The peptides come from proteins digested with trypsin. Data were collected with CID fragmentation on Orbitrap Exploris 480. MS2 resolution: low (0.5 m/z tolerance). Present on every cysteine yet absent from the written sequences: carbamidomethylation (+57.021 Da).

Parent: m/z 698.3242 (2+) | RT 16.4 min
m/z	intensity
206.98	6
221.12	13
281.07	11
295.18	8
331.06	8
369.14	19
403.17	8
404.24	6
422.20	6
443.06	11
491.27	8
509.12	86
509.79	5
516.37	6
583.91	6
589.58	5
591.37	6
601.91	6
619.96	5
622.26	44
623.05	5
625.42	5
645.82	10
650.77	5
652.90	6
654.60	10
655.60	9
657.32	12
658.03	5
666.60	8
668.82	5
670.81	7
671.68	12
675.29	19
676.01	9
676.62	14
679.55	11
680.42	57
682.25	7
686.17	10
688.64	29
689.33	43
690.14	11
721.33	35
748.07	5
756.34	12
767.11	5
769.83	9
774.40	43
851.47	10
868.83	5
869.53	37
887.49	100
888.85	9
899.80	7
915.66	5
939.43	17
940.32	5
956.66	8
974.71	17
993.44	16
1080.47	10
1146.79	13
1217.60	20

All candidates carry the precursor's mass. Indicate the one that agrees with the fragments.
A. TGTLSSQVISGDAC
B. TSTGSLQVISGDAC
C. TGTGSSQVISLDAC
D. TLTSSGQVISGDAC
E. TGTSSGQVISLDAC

D, namely TLTSSGQVISGDAC.

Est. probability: 99%
Labelled peaks: [(887.49, "b9"), (509.12, "y5"), (622.26, "y6"), (689.33, "parent-H2O^2"), (774.40, "b8"), (869.53, "b9-H2O"), (721.33, "y7"), (1217.60, "b13"), (675.29, "b7"), (993.44, "y10"), (657.32, "b7-H2O"), (756.34, "b8-H2O"), (1080.47, "y11"), (491.27, "y5-H2O"), (403.17, "b4"), (422.20, "y4")]